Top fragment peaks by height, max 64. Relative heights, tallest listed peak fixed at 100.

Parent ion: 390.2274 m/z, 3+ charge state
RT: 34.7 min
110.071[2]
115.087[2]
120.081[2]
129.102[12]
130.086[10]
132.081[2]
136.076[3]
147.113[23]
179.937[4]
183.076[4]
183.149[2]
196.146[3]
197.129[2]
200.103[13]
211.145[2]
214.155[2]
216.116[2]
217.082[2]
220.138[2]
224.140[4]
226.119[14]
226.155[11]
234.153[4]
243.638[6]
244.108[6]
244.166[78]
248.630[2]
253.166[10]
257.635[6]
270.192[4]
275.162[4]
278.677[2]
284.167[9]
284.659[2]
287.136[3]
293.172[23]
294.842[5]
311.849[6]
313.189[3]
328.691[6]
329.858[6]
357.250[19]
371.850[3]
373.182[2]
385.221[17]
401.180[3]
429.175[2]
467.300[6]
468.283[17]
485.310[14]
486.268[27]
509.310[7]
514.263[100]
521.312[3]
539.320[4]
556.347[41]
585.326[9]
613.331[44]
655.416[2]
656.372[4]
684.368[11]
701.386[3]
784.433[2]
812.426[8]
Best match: LRDEVAQLPK 99%
PTMs: none
Chemical formula: C51H89N15O16
Calculated mass: 1167.6612 Da
Neutral mass: 1167.660 Da
Fragment assignments: 129.102: y1-18 | 130.086: y1-17 | 147.113: y1 | 183.149: internal LP-28 | 200.103: internal AQ | 211.145: internal LP | 226.155: y2-18 | 244.166: y2 | 248.630: b4-18^2 | 253.166: b2-17 | 257.635: b4^2 | 270.192: b2 | 278.677: y5^2 | 313.189: internal AQL | 357.250: y3 | 385.221: b3 | 401.180: internal RDE | 467.300: y4-18 | 468.283: y4-17 | 485.310: y4 | 486.268: a4 | 514.263: b4 | 539.320: y5-17 | 556.347: y5 | 613.331: b5 | 655.416: y6 | 656.372: a6 | 684.368: b6 | 784.433: a7 | 812.426: b7

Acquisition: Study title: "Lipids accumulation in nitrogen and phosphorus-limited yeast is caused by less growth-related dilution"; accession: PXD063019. Species in the dataset: Yarrowia lipolytica and Rhodotorula toruloides. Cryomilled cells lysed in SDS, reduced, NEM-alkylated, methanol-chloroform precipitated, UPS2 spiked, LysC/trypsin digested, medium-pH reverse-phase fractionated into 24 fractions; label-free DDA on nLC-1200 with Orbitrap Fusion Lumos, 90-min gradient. Protein cleavage by trypsin. The peptide ions were fragmented by HCD.